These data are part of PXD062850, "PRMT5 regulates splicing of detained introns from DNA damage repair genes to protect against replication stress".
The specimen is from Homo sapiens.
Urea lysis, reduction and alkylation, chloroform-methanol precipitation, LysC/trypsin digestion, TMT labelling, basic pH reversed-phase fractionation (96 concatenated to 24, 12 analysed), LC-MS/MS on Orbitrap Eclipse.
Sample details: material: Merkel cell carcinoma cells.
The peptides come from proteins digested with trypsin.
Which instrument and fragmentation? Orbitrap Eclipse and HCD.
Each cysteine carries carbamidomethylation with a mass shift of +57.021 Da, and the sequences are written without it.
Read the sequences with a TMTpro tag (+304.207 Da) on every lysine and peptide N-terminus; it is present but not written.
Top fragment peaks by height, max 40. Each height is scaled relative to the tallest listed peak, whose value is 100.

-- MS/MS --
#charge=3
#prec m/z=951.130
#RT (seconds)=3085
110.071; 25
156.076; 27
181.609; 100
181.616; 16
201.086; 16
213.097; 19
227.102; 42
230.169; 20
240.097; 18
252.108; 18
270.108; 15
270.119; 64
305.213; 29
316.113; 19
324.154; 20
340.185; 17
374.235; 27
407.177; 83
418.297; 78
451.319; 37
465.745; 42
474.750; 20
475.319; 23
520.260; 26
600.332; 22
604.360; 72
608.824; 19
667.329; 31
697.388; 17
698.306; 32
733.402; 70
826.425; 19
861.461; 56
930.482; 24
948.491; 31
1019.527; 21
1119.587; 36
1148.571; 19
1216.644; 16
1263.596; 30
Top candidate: IGEEQSAEDAEDGPPELLFIHGGH [0.99]
Modified residues: only the fixed ones | Calculated mass: 2850.3633 Da | Matched intensity: 73% | Backbone bonds with an ion: 17 of 23 | Neutral mass: 2850.368 Da | Peptide ends: one end was not made by the enzyme
Peaks accounted for: H immonium at 110.07 | y1 at 156.08 | internal AE at 201.09 | y2 at 213.10 | internal PE at 227.10 | y3-H2O at 252.11 | internal DGP at 270.11 | y3 at 270.12 | tag ion at 305.21 | internal GEE at 316.11 | internal PPE at 324.15 | internal PEL at 340.19 | y4 at 407.18 | b1 at 418.30 | b2 at 475.32 | y5 at 520.26 | b3 at 604.36 | y11(2+) at 608.82 | y6 at 667.33 | internal PPELLF at 697.39 | b4 at 733.40 | b5 at 861.46 | b6-H2O at 930.48 | b6 at 948.49 | b7 at 1019.53 | y10 at 1119.59 | b8 at 1148.57 | y11 at 1216.64 | b9 at 1263.60